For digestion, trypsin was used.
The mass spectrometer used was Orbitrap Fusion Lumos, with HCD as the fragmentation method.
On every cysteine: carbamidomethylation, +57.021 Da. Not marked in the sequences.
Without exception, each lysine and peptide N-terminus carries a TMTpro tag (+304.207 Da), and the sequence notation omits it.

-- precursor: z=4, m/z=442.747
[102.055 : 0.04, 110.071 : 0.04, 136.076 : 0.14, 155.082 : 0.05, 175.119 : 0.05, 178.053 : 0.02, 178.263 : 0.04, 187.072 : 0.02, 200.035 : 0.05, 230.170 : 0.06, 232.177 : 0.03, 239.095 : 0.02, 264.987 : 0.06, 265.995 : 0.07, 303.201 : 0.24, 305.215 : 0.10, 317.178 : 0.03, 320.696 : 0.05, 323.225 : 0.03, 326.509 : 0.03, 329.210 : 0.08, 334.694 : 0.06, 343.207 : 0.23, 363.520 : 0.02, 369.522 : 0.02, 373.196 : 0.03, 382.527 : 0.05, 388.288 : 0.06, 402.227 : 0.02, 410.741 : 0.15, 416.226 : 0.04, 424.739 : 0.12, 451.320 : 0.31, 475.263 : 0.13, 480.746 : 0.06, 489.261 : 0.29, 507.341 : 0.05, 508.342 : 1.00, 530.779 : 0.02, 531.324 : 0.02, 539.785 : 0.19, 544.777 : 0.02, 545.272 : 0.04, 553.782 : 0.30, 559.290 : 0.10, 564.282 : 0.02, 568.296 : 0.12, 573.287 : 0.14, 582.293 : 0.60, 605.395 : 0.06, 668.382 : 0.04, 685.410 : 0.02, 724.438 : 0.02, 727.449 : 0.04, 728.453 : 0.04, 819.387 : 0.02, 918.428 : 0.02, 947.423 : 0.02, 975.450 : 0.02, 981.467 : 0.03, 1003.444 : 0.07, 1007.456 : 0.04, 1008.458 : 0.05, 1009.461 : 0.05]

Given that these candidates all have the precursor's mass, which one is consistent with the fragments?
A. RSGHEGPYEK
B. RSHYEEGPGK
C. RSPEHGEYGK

The answer is RSHYEEGPGK, option B. b and y ions matched to peaks: 2 for A, 12 for B and 2 for C.

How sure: very high, 99%
Annotated peaks: y1+ +K = 451.320, y2+ +G = 508.342, y3+ +P = 605.395, y3++ = 303.201, b3+ +RSH = 685.410, b3++ = 343.207, b4++ +Y = 424.739, b5++ +E = 489.261, b5+++ = 326.509, b6++ +E = 553.782, b6+++ = 369.522, b7++ +G = 582.293, b2-NH3+ = 531.324, b3-NH3+ = 668.382, b3-NH3++ = 334.694, b4-NH3++ = 416.226, b5-NH3++ = 480.746, b6-H2O++ = 544.777, b6-NH3++ = 545.272, b7-H2O++ = 573.287, int GP = 155.082, int EG = 187.072, imm(E) = 102.055, imm(H) = 110.071, imm(Y) = 136.076, tag ion = 305.215